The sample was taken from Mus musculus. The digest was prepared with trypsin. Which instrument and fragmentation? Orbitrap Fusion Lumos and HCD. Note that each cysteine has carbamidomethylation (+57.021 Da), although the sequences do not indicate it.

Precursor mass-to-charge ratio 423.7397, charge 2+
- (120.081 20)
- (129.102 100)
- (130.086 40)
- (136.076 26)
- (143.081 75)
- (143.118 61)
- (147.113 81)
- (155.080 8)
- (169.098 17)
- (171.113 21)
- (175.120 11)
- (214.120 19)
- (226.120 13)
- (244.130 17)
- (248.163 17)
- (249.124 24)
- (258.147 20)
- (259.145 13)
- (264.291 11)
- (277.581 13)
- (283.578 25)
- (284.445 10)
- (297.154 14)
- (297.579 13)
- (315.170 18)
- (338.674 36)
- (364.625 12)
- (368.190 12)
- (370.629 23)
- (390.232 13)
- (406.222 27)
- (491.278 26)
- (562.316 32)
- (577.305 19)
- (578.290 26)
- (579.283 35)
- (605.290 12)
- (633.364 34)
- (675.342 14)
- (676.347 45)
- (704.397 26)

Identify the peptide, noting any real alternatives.
- AAAAATAATK (99%)

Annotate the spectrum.
129.102 (y(1)-H2O), 130.086 (y(1)-NH3), 143.081 (b(2)), 147.113 (y(1)), 214.120 (b(3)), 226.120 (internal AAT-H2O), 244.130 (internal AAT), 248.163 (y(2)), 390.232 (y(4)), 491.278 (y(5)), 562.316 (y(6)), 633.364 (y(7)), 704.397 (y(8))